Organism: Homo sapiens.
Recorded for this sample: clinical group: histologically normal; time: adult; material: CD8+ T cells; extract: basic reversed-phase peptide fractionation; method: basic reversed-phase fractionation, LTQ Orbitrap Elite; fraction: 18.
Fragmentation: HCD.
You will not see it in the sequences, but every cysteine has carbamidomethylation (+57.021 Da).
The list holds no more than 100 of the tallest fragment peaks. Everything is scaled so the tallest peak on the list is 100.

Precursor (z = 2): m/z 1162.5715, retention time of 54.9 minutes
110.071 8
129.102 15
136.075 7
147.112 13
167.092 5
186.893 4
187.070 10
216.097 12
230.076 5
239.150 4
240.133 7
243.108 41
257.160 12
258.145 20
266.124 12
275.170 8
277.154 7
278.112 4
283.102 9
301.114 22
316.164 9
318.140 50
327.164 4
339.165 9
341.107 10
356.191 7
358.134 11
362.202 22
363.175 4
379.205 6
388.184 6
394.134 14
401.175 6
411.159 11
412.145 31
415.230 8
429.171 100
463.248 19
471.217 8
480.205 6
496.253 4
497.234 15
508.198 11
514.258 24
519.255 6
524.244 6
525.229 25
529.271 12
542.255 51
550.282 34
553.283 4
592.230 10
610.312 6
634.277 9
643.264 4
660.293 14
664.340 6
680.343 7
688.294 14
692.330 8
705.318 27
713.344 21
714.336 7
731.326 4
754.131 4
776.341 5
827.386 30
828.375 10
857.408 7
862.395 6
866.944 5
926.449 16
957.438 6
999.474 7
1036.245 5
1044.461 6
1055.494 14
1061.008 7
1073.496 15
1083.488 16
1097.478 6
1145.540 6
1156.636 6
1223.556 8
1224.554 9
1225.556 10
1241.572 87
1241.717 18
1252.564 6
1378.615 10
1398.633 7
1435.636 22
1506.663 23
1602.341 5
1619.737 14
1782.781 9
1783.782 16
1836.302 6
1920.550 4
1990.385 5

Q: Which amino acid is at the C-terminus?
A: The residue is lysine (K).

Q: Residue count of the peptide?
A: Length: 21 residues.

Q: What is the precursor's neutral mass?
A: Computed: 2323.128 Da. Method: (m/z − 1.00728) × 2.

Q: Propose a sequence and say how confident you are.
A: ADNQIYIAGHPAFVNYSTSQK (confidence 99%)

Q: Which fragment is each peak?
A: 429.171 b4+ | 542.255 b5+ | 550.282 y5+ | 412.145 b4-NH3+ | 827.386 y7+ | 705.318 b6+ | 525.229 b5-NH3+ | 514.258 a5+ | 362.202 y3+ | 301.114 b3+ | 713.344 y6+ | 258.145 y2-NH3+ | 463.248 y4+ | 926.449 y8+ | 129.102 y1-H2O+ | 688.294 b6-NH3+ | 147.112 y1+ | 529.271 internal-PAFVN | 257.160 y2-H2O+ | 266.124 internal-AGH | 411.159 b4-H2O+ | 358.134 internal-DNQ | 187.070 b2+ | 283.102 b3-H2O+ | 316.164 internal-PAF | 415.230 internal-PAFV | 110.071 imm(H) | 275.170 y2+ | 471.217 internal-DNQI | 356.191 internal-NQI | 136.075 imm(Y) | 379.205 internal-IAGH | 519.255 internal-NQIY | 401.175 a4+ | 524.244 b5-H2O+ | 363.175 internal-AGHP

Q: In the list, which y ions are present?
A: y1, y2, y3, y4, y5, y6, y7 and y8.

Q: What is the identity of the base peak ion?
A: It is b4+ at m/z 429.171: the first 4 residues (ADNQ), charge 1+.

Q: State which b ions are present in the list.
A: b2, b3, b4, b5 and b6.

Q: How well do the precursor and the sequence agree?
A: By calculation the m/z is 1162.5689, which means an error of +2.2 ppm.